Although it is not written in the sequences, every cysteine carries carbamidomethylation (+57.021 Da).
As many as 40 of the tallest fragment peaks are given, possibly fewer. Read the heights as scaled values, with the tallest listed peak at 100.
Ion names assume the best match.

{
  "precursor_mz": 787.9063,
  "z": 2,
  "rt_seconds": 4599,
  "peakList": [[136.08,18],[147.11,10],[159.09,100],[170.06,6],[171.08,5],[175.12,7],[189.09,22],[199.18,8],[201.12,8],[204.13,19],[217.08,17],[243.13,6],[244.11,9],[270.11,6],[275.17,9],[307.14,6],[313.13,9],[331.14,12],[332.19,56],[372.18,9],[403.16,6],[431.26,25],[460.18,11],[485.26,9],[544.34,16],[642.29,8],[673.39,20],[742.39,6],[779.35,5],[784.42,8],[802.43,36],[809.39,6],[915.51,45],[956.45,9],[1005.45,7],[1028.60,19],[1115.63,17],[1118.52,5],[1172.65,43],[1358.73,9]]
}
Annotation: 147.11 -> y(1), 159.09 -> imm W, 189.09 -> a(2), 201.12 -> int(SL), 204.13 -> y(2), 217.08 -> b(2), 243.13 -> int(LE), 244.11 -> int(WG), 275.17 -> y(3), 313.13 -> int(WGS-H2O), 331.14 -> int(WGS), 332.19 -> y(4), 372.18 -> int(LEE), 403.16 -> b(3), 431.26 -> y(5), 460.18 -> b(4), 485.26 -> int(LLEE), 544.34 -> y(6), 673.39 -> y(7), 784.42 -> y(8)-H2O, 802.43 -> y(8), 915.51 -> y(9), 1028.60 -> y(10), 1115.63 -> y(11), 1172.65 -> y(12), 1358.73 -> y(13)
Interpretation: SEWGSLLEELVGAGK (0.99)
Modifications: none
Molecular formula: C70H111N17O24
Calculated mass: 1573.7988 Da
Precursor mass error: -0.5 ppm
Intensity explained: 84%
Cleavages seen: 13 of 14
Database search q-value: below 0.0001
From protein: ATP-dependent 6-phosphofructokinase (PFKL, A0A6J2CFM6)
Species: Zalophus californianus
Observed mass: 1573.798 Da

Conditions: The analysed material came from Zalophus californianus. Proteomics of cerebrospinal fluid from stranded California sea lions to find candidate biomarkers of domoic acid toxicosis. Animals were grouped as acute toxicosis (n=8), chronic toxicosis (n=19) or no toxicosis (n=13), with 40 post-mortem CSF samples analysed label-free. Proteins were subjected to digestion with trypsin. Mass spectrometer: Orbitrap Fusion Lumos.